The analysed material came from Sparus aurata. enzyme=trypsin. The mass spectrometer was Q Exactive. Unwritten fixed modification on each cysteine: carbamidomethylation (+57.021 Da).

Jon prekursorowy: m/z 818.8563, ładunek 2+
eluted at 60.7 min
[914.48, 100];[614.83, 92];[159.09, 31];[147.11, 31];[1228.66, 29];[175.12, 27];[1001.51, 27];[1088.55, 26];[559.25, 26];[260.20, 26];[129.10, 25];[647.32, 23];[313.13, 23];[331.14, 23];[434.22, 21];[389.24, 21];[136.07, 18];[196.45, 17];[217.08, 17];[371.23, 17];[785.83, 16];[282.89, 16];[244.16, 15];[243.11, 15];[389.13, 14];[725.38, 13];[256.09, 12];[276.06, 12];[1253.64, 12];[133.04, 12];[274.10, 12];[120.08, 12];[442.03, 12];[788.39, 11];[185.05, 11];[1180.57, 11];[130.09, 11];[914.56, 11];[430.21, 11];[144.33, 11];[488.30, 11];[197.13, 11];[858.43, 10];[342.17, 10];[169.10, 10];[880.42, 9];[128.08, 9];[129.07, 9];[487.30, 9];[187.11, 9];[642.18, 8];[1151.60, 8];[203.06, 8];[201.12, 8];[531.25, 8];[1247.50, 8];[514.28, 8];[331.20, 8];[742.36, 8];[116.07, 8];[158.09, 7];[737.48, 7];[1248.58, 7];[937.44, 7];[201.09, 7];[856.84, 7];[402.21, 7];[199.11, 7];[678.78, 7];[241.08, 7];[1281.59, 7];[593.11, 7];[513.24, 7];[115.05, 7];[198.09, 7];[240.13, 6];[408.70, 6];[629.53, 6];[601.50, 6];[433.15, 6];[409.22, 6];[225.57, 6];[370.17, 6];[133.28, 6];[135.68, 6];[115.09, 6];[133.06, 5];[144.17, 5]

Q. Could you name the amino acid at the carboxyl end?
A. That is arginine (R).

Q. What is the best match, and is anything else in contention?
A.
  DSADCSSPGINVCVR	confident, 99%

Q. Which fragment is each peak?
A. y8 = 914.48, y1 = 175.12, y9 = 1001.51, y10 = 1088.55, y5 = 647.32, y3 = 434.22, b4 = 389.13, b3-H2O = 256.09, imm(C(cam)) = 133.04, b3 = 274.10, b2-H2O = 185.05, b2 = 203.06, y1-NH3 = 158.09, y11 = 1248.58, y7^2+ = 409.22

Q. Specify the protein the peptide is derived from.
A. Complement component C7 (c7a, A0A671V8N2), residues 775 to 789; it is shared, with other genes numbering 1.

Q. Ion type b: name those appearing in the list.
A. b2, b3 and b4.

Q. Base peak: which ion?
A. That's y8 at m/z 914.48, in other words the last 8 residues (PGINVCVR), charge 1+.

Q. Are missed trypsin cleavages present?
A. It has none.